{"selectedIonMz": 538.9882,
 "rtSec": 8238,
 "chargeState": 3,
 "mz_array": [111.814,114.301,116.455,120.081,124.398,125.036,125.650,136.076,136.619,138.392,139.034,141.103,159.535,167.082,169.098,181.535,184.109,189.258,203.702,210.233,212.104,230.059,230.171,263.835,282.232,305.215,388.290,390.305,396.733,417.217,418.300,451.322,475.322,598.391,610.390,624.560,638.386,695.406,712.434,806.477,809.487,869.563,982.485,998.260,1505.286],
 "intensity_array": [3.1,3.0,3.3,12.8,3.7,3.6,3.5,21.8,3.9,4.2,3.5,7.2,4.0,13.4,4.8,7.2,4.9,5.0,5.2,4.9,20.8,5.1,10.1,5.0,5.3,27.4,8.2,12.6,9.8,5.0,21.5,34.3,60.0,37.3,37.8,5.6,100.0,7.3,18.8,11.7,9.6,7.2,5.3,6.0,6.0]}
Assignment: [TMTpro]-IGYPAPNFK[TMTpro] - 0.99
Monoisotopic mass: 1613.9427 Da | Explained intensity: 77% | Cleavages seen: 7 of 8 | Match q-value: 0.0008 | Protein: Peroxiredoxin-1 (Prdx1, P35700) | Residues: 8-16
Interpreted peaks: 451.322 y1, 598.391 y2, 712.434 y3, 809.487 y4, 418.300 b1, 475.322 b2, 638.386 b3, 806.477 b5, 695.406 y3-NH3, 396.733 y4-NH3^2+, 390.305 a1, 610.390 a3, 141.103 internal PA-CO, 169.098 internal PA, 184.109 internal PN-CO, 212.104 internal PN, 120.081 imm F, 136.076 imm Y, 305.215 cleaved tag

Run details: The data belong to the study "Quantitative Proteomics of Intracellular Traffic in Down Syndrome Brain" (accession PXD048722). Source species: Mus musculus. The study asks whether chronic fluoxetine treatment in young adulthood changes the synaptic proteome of the cerebral cortex in the Ts65Dn Down syndrome mouse model compared with euploid littermates. Male trisomic and euploid mice received fluoxetine or water from 28 to 88 days of age (4 per group), and synaptic fractions were compared by multiplexed quantitative proteomics. Recorded for this sample: strain: Ts65Dn x B6C3F1 offspring; material: cerebral cortex synaptic fraction; extract: Triton-insoluble synaptic fraction. Enzymatic digestion was performed using trypsin. The instrument used was Orbitrap Fusion.